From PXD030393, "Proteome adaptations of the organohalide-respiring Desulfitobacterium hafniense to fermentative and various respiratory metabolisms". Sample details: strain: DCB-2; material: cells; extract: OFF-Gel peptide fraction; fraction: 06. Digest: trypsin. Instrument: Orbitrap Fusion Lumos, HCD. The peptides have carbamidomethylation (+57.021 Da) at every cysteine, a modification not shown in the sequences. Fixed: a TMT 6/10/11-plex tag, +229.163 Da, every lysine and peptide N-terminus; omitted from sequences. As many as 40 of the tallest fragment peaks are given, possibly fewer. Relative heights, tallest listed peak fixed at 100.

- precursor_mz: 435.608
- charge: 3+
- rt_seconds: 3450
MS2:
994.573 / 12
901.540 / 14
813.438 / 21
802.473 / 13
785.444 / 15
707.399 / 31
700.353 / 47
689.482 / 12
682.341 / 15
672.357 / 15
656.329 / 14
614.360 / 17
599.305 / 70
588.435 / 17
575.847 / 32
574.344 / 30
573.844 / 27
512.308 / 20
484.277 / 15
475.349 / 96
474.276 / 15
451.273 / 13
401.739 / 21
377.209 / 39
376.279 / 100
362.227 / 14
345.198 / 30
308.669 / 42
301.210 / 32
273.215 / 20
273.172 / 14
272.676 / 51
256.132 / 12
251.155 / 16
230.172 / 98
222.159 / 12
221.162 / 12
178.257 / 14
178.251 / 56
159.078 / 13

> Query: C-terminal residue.
K (lysine).

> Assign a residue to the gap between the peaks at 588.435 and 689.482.
Difference 101.047, in line with threonine (T) (residue mass 101.048).

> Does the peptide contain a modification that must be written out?
No modification to report.

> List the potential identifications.
DRDTLVK
Reliability: 99%

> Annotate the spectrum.
mz,ion
230.17,whole tag
251.16,b2++
308.67,b3++
345.20,b1
376.28,y1
475.35,y2
484.28,b2-NH3
588.44,y3
599.31,b3-NH3
689.48,y4
700.35,b4-NH3
813.44,b5-NH3

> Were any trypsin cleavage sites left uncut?
Missed cleavage count: 1; located after R2.

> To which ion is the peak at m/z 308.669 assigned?
m/z 308.669 is labelled b3++, which refers to the first 3 residues (DRD), charge 2+.